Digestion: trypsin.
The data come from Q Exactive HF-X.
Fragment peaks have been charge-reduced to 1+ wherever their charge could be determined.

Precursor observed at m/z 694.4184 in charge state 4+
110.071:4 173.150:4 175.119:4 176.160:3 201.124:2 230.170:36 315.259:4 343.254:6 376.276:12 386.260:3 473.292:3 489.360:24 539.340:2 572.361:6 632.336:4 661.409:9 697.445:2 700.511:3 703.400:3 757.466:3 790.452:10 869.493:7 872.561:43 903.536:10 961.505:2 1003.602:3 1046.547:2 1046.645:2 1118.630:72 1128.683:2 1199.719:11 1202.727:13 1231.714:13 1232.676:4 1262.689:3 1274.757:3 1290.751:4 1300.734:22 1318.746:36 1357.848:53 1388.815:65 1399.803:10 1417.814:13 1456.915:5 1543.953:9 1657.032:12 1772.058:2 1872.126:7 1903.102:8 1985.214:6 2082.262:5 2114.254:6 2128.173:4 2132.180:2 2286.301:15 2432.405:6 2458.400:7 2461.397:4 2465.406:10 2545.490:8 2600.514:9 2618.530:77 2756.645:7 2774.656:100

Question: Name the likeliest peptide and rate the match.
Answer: [TMT6plex]-IK[TMT6plex]GDMDISVPK[TMT6plex]LEGDLK[TMT6plex] (confidence 0.99)

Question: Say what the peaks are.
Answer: [(201.124, "internal IS"), (230.170, "cleaved tag"), (315.259, "a1"), (343.254, "b1"), (376.276, "y1"), (489.360, "y2"), (661.409, "y4"), (697.445, "internal PK[TMT6plex]LE"), (700.511, "b2"), (790.452, "y5"), (869.493, "internal PK[TMT6plex]LEGD"), (872.561, "b4"), (903.536, "y6"), (1003.602, "b5"), (1118.630, "b6"), (1231.714, "b7"), (1290.751, "a8"), (1300.734, "b8-H2O"), (1318.746, "b8"), (1357.848, "y8"), (1399.803, "b9-H2O"), (1417.814, "b9"), (1456.915, "y9"), (1543.953, "y10"), (1657.032, "y11"), (1772.058, "y12"), (1872.126, "b11"), (1903.102, "y13"), (1985.214, "b12"), (2114.254, "b13"), (2286.301, "b15"), (2432.405, "y16"), (2774.656, "precursor")]

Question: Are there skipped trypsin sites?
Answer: 2 (after K2 and K11).

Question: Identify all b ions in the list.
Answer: b1, b2, b4, b5, b6, b7, b8, b9, b11, b12, b13 and b15.